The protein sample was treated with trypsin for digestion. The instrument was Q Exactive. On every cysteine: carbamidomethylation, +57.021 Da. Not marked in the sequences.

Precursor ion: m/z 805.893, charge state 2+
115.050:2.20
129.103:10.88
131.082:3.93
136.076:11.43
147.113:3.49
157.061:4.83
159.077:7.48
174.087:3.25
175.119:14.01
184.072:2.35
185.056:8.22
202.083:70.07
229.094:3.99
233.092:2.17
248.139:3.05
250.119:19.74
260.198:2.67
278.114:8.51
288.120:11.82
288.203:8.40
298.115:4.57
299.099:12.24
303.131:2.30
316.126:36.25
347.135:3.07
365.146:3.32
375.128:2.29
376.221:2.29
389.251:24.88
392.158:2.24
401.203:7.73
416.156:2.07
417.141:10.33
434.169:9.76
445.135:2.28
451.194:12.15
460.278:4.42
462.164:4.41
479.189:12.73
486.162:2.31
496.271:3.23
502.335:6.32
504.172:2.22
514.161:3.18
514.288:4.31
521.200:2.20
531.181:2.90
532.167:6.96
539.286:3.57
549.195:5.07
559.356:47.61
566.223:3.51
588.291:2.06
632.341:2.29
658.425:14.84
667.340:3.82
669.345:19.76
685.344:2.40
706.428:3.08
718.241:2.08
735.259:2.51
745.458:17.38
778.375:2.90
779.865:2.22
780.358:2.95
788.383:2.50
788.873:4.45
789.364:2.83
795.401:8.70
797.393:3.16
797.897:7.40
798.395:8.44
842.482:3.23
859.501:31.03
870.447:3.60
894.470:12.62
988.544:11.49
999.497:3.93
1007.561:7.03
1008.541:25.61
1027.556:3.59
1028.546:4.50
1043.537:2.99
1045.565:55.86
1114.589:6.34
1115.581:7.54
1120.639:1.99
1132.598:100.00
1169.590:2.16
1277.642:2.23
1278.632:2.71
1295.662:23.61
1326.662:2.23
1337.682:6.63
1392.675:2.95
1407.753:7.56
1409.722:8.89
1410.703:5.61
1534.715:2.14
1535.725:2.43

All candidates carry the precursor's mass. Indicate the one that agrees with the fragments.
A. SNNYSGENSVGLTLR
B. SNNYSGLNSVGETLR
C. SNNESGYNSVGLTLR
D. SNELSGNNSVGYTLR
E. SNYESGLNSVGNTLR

A: SNNYSGENSVGLTLR. Matches among the b and y ions: 16 for A, 12 for B, 12 for C, 5 for D and 6 for E.

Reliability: confident, 99%
Peaks accounted for: 136.08 (imm(Y)); 174.09 (a2); 175.12 (y1); 184.07 (b2-H2O); 185.06 (b2-NH3); 202.08 (b2); 229.09 (internal-NN); 250.12 (internal-NY-CO); 278.11 (internal-NY); 288.20 (y2); 298.12 (b3-H2O); 299.10 (b3-NH3); 316.13 (b3); 347.14 (internal-NYS-H2O); 365.15 (internal-NYS); 389.25 (y3); 392.16 (internal-NNY); 451.19 (a4); 462.16 (b4-NH3); 479.19 (b4); 502.34 (y4); 549.20 (b5-NH3); 559.36 (y5); 566.22 (b5); 658.43 (y6); 735.26 (b7-NH3); 745.46 (y7); 842.48 (y8-NH3); 859.50 (y8); 988.54 (y9); 1027.56 (y10-H2O); 1028.55 (y10-NH3); 1045.57 (y10); 1114.59 (y11-H2O); 1115.58 (y11-NH3); 1132.60 (y11); 1277.64 (y12-H2O); 1278.63 (y12-NH3); 1295.66 (y12); 1392.68 (y13-NH3)